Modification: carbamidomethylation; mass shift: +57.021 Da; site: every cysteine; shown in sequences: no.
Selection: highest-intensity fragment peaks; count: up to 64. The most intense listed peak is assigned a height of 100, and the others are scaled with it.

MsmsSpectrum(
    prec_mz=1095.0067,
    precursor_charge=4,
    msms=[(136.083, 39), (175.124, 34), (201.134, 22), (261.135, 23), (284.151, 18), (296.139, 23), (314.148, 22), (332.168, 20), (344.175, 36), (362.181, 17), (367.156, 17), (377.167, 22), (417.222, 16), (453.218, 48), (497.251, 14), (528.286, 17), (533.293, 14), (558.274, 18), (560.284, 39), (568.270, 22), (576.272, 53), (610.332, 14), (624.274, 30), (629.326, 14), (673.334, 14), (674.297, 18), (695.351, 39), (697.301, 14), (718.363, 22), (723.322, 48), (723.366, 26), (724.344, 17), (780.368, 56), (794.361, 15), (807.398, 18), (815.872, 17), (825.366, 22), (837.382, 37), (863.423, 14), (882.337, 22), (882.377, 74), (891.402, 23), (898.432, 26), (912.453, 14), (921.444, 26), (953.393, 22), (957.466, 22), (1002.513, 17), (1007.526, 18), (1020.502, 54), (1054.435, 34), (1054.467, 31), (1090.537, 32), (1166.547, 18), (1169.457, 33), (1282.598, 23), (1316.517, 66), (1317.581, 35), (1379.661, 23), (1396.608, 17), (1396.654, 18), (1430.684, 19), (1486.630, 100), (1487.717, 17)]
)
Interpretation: FPSEYVPTVFDNYAVTVMIGGEPYTLGLFDTAGQEDYDR
Probability correct: 0.90
Formula: C200H286N44O65S | Calculated mass: 4376.0147 Da | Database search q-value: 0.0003 | From protein: Cell division control protein 42 homolog (CDC42, P60953) | Precursor neutral mass: 4375.998 Da | Residues whose order the peaks leave open: F1-Y5, P7-T8, F10-D11, Y13-L26, G27-L28, A32-D36, Y37-R39
Assignments: {"1486.63": "y13", "1316.52": "y11", "1020.50": "b9", "453.22": "y3", "723.32": "b6", "1054.44": "y9", "1169.46": "y10", "624.27": "b5", "921.44": "b8", "1282.60": "b11", "314.15": "b3-H2O", "953.39": "y8", "1396.65": "b12", "1002.51": "b9-H2O"}

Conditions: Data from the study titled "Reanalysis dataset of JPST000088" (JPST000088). The sample was prepared from Homo sapiens. Digestion: trypsin. Measured on TripleTOF 5600.